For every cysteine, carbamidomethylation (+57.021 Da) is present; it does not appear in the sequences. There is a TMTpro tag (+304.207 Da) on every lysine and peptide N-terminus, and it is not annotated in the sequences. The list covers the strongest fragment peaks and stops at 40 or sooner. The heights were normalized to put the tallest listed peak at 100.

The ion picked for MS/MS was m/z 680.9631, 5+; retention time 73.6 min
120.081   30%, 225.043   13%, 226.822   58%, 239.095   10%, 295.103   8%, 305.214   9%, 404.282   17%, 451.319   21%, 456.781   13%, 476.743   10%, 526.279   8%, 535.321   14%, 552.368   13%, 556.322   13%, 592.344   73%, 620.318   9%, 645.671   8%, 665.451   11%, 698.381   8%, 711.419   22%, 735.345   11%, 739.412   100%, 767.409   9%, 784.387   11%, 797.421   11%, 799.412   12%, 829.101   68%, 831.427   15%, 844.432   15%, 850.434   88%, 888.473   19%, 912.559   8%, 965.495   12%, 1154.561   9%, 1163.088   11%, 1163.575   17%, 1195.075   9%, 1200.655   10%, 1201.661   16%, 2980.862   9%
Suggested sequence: VMGFIGGTSDRPAPISDKEVDAIM(ox)NR
Posterior probability: 0.90
Modified residues: oxidation on M24 | Elemental formula: C134[13C]14H244N36[15N]4O46S2 | Precursor mass error: +0.4 ppm | Intensity explained: 53% | Bonds covered: 11 of 25 | Observed mass: 3399.779 Da
Ion assignments: 620.318 (y5), 735.345 (y6), 698.381 (y9++), 799.412 (y11++), 831.427 (y20+++), 850.434 (y21+++), 404.282 (b1), 535.321 (b2), 592.344 (b3), 739.412 (b4), 797.421 (b13++), 556.322 (y5-CH4SO), 767.409 (y11-CH4SO++), 711.419 (a4), 120.081 (imm. F), 305.214 (cleaved tag)

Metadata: Digestion protease: trypsin. Acquisition was done on Orbitrap Fusion Lumos.